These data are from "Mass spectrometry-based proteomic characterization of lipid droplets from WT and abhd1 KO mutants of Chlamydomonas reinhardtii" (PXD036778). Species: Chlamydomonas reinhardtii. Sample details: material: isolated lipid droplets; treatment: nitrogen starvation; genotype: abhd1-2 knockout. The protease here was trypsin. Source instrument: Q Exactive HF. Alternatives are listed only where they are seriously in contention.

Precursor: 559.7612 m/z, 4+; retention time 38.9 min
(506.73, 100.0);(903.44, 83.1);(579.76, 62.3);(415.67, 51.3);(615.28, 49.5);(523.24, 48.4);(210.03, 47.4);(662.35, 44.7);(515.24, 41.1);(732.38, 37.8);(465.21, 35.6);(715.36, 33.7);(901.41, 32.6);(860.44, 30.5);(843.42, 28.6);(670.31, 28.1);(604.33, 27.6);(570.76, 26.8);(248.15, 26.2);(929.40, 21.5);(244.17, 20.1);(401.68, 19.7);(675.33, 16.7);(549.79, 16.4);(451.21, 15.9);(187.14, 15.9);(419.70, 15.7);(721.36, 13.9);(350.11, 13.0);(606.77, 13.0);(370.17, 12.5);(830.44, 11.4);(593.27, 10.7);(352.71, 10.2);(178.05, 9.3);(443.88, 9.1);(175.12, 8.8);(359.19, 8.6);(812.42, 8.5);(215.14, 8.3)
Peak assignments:
| m/z | ion |
|---|---|
| 604.33 | y5 |
| 732.38 | y6 |
| 860.44 | y7 |
| 523.24 | b5 |
| 670.31 | b6 |
| 415.67 | b7^2+ |
| 929.40 | b8 |
| 465.21 | b8^2+ |
| 579.76 | b10^2+ |
| 615.28 | b11^2+ |
| 359.19 | y3-17 |
| 715.36 | y6-17 |
| 843.42 | y7-17 |
| 506.73 | b9-18^2+ |
| 570.76 | b10-18^2+ |
| 606.77 | b11-17^2+ |
| 901.41 | a8 |
Shortlist:
* RGDGHFC[Carbamidomethyl]VTQAM[Oxidation]QQDLQTK, 99%
PTMs: carbamidomethylation on C7 and oxidation on M12 | Calculated monoisotopic mass: 2235.0161 Da | Share of listed intensity explained: 57% | Cleavages seen: 9 of 18 | Source protein: Glycosyltransferase subfamily 4-like N-terminal domain-containing protein (CHLRE_12g516550v5, A0A2K3D3T2) | Position in protein: 72-90